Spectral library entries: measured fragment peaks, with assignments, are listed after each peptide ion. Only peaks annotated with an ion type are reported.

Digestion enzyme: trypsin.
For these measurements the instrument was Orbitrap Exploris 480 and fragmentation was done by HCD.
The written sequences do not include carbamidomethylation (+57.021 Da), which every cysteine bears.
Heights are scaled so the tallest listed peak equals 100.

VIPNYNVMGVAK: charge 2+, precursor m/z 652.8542
129.102  10% = y1-H2O+,
136.076  11% = immonium Y,
147.113  11% = y1+,
184.108  7% = internal-PN-CO,
185.165  54% = a2+,
212.103  33% = internal-PN,
213.160  16% = b2+,
218.150  12% = y2+,
374.239  11% = y4+,
375.165  7% = internal-PNY,
489.207  5% = internal-PNYN,
505.280  15% = y5+,
538.266  14% = y10-NH3++,
546.778  100% = y10++,
588.277  7% = internal-PNYNV,
604.348  7% = y6+,
718.393  17% = y7+,
881.454  34% = y8+,
995.496  30% = y9+,
1092.550  59% = y10+
Match confidence: very high

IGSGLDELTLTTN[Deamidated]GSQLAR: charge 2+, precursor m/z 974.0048
171.113  6% = b2+,
175.120  16% = y1+,
258.144  7% = b3+,
287.172  8% = a4+,
315.165  18% = b4+,
373.170  7% = internal-SGLD,
400.257  11% = a5+,
428.252  6% = b5+,
525.273  8% = b6-H2O+,
543.277  16% = b6+,
631.355  34% = y6+,
654.310  21% = b7-H2O+,
672.323  28% = b7+,
728.364  7% = y7-H2O+,
746.380  49% = y7+,
757.408  8% = a8+,
767.395  12% = b8-H2O+,
785.412  14% = b8+,
847.423  57% = y8+,
868.446  21% = b9-H2O+,
886.451  12% = b9+,
948.476  100% = y9+,
965.500  13% = prec-NH3++,
999.534  12% = b10+,
1043.562  7% = y10-H2O+,
1061.559  65% = y10+,
1144.599  7% = y11-H2O+,
1162.605  93% = y11+,
1275.685  38% = y12+,
1404.717  21% = y13+,
1519.753  29% = y14+
Match confidence: very high

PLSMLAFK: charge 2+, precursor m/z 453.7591
104.053  2% = immonium M,
120.081  20% = immonium F,
129.102  18% = y1-H2O+,
130.086  12% = y1-NH3+,
147.113  24% = y1+,
183.149  100% = a2+,
185.129  1% = internal-LA,
191.084  2% = internal-SM-CO,
201.123  4% = internal-LS,
211.144  27% = b2+,
219.080  5% = internal-SM,
276.168  4% = y2-H2O+,
280.163  2% = b3-H2O+,
294.181  26% = y2+,
298.175  7% = b3+,
314.154  3% = internal-LSM-H2O,
316.167  2% = internal-MLA,
332.162  14% = internal-LSM,
365.218  16% = y3+,
401.221  1% = a4+,
403.200  16% = internal-SMLA,
411.204  2% = b4-H2O+,
429.215  4% = b4+,
444.755  3% = prec-H2O++,
445.250  3% = prec-NH3++,
478.301  9% = y4+,
514.301  2% = a5+,
542.298  5% = b5+,
585.341  2% = a6+,
595.325  3% = b6-H2O+,
609.344  8% = y5+,
613.338  5% = b6+,
678.359  1% = y6-H2O+,
679.344  1% = y6-NH3+,
696.374  97% = y6+,
760.408  1% = b7+,
791.447  4% = y7-H2O+,
809.458  56% = y7+
Match confidence: very high